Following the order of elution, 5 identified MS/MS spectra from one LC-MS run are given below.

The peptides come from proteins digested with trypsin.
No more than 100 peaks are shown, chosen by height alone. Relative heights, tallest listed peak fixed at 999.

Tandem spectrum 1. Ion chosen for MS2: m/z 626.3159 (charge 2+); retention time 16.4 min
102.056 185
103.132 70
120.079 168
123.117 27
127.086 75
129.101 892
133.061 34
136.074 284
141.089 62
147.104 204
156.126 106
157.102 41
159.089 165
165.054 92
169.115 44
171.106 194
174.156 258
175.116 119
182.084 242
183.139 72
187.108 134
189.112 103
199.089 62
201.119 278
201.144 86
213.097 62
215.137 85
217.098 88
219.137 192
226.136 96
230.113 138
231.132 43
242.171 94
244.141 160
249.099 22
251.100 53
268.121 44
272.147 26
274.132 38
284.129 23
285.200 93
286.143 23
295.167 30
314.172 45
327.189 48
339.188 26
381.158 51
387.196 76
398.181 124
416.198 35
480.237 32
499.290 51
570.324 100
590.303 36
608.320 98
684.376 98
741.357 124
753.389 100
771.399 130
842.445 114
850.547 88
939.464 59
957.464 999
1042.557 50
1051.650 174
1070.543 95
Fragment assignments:
| m/z | ion |
|---|---|
| 182.084 | y1 +Y |
| 295.167 | y2 +I |
| 499.290 | b5 |
| 570.324 | b6 +A |
| 314.172 | b7(2+) +G |
| 684.376 | b8 +G |
| 771.399 | b9 +S |
| 842.445 | b10 +A |
| 957.464 | b11 +D |
| 1070.543 | b12 +I |
| 753.389 | b9-18 |
| 939.464 | b11-18 |
| 1042.557 | a12 |
| 102.056 | imm. E |
| 136.074 | imm. Y |
Best match: KGIEAAGGSADIY
Reliability: confident
Molecular formula: C54H86N14O20 | Calculated mass: 1250.6143 Da | Stretches of unproven order: K1-A5

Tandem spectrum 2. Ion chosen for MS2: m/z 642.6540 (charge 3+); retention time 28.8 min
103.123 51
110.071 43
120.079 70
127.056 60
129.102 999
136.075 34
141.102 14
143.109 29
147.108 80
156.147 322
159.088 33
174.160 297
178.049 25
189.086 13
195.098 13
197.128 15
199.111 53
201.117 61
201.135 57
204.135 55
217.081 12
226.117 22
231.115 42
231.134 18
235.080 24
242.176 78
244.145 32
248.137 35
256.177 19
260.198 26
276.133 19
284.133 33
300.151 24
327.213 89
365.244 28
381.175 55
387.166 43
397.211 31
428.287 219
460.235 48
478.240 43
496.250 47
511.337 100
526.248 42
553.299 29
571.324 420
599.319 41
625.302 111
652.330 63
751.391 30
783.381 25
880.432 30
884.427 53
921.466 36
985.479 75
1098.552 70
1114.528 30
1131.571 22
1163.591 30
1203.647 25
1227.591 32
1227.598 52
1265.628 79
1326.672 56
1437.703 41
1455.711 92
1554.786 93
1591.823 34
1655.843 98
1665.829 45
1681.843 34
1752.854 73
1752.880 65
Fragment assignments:
| m/z | ion |
|---|---|
| 526.248 | y4 |
| 783.381 | y6 +EK |
| 884.427 | y7 +T |
| 985.479 | y8 +T |
| 1098.552 | y9 +L |
| 1227.598 | y10 +E |
| 1326.672 | y11 +V |
| 1554.786 | y13 +VE |
| 1655.843 | y14 +T |
| 1752.880 | y15 +P |
| 1455.711 | b14 |
| 1591.823 | y14-64 |
| 921.466 | b9-18 |
| 1437.703 | b14-18 |
| 120.079 | imm. F |
Best match: GNPTVEVELTTEKGM[Oxidation]FR picked at isotope +2
Reliability: probable
Molecular formula: C82H134N22O29S | Calculated mass: 1922.9408 Da | Stretches of unproven order: G1-N2, V5-E6, E12-K13, M15-R17

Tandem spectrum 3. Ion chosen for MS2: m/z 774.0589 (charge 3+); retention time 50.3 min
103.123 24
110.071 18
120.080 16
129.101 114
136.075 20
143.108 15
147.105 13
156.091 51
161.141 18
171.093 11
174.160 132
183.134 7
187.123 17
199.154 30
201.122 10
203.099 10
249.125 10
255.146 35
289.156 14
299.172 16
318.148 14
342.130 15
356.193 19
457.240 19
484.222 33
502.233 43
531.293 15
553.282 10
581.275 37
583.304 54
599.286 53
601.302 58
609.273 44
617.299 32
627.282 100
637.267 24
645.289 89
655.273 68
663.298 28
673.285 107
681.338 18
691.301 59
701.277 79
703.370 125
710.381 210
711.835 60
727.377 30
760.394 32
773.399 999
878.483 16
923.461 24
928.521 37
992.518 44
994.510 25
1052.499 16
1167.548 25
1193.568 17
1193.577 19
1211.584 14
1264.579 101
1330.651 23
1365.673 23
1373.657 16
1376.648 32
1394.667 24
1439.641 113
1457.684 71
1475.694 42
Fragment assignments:
| m/z | ion |
|---|---|
| 531.293 | y4 |
| 760.394 | y6 +TQ |
| 923.461 | y7 +Y |
| 1052.499 | y8 +E |
| 1264.579 | y10 +PD |
| 299.172 | b3 +LGQ |
| 710.381 | b7-17 |
| 136.075 | imm. Y |
Best match: LGQVTDISQLPDEYTQLENR picked at isotope +1
Reliability: probable
Molecular formula: C99H159N27O37 | Calculated mass: 2318.1390 Da | Stretches of unproven order: L1-Q3, V4-L10, P11-D12, T15-Q16, L17-R20

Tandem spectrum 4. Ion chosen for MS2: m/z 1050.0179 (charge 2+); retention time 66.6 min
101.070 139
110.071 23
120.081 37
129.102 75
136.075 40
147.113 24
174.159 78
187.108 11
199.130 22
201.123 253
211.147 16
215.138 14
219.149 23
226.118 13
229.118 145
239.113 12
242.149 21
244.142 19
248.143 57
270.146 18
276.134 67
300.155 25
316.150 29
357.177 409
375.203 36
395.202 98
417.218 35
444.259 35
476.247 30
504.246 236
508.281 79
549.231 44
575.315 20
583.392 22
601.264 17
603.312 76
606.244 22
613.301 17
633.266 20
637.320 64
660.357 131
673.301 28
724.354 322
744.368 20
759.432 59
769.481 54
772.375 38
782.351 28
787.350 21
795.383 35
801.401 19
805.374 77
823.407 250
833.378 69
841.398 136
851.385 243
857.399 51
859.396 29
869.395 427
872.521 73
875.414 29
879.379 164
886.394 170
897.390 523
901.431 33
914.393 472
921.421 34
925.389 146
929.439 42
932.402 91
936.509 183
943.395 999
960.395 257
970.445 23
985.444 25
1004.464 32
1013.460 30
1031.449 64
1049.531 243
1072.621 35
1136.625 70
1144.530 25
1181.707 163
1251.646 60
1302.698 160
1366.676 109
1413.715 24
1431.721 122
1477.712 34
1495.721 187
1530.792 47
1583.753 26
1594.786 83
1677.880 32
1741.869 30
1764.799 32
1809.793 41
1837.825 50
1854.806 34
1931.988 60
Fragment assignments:
| m/z | ion |
|---|---|
| 147.113 | y1 +K |
| 508.281 | y4 +IM[Oxidation]T |
| 637.320 | y5 +E |
| 724.354 | y6 +S |
| 936.509 | y8 +LV |
| 1136.625 | y10 +SL |
| 1251.646 | y11 +N[Deamidated] |
| 1366.676 | y12 +D |
| 1495.721 | y13 +E |
| 1594.786 | y14 +V |
| 1741.869 | y15 +F |
| 229.118 | b2 +DI |
| 357.177 | b3 +Q |
| 504.246 | b4 +F |
| 603.312 | b5 +V |
| 129.102 | y1-18 |
| 660.357 | y6-64 |
| 1072.621 | y10-64 |
| 1431.721 | y13-64 |
| 1477.712 | y13-18 |
| 1530.792 | y14-64 |
| 1144.530 | b10-18 |
| 201.123 | a2 |
| 476.247 | a4 |
| 575.315 | a5 |
| 316.150 | internal N[Deamidated]SL |
| 375.203 | internal QFV |
| 101.070 | imm. Q |
| 120.081 | imm. F |
Best match: DIQFVEDN[Deamidated]SLLVSEIM[Oxidation]TK picked at isotope +1
Reliability: probable
Molecular formula: C91H148N20O34S | Calculated mass: 2097.0188 Da | Stretches of unproven order: D1-I2, S9-L10, L11-V12, I15-T17

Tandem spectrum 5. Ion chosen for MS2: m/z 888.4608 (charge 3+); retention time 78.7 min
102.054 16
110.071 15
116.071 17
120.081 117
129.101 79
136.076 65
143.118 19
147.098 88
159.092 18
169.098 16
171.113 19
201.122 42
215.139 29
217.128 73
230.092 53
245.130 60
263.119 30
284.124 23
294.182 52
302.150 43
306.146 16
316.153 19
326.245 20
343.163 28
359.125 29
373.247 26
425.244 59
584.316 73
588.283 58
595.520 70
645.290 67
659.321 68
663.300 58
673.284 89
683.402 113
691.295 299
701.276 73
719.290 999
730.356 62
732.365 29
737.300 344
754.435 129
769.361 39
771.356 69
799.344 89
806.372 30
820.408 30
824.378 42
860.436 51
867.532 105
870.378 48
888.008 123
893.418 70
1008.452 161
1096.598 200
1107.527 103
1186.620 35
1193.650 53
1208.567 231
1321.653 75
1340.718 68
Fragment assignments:
| m/z | ion |
|---|---|
| 294.182 | y2 +FK |
| 588.283 | y4 +YM |
| 659.321 | y5 +A |
| 730.356 | y6 +A |
| 893.418 | y7 +Y |
| 1008.452 | y8 +D |
| 1107.527 | y9 +V |
| 1208.567 | y10 +T |
| 1321.653 | y11 +I |
| 683.402 | b6 |
| 754.435 | b7 +A |
| 867.532 | b8 +I |
| 1096.598 | b10 +ND |
| 1193.650 | b11 +P |
| 1340.718 | b12 +F |
| 129.101 | y1-18 |
| 306.146 | internal YAA |
| 343.163 | internal IND |
| 102.054 | imm. E |
| 120.081 | imm. F |
| 136.076 | imm. Y |
Best match: KNIEVVAINDPFITVDYAAYMFK picked at isotope +2
Reliability: confident
Molecular formula: C125H189N27O35S | Calculated mass: 2660.3560 Da | Stretches of unproven order: K1-V6, N9-D10, Y20-M21, F22-K23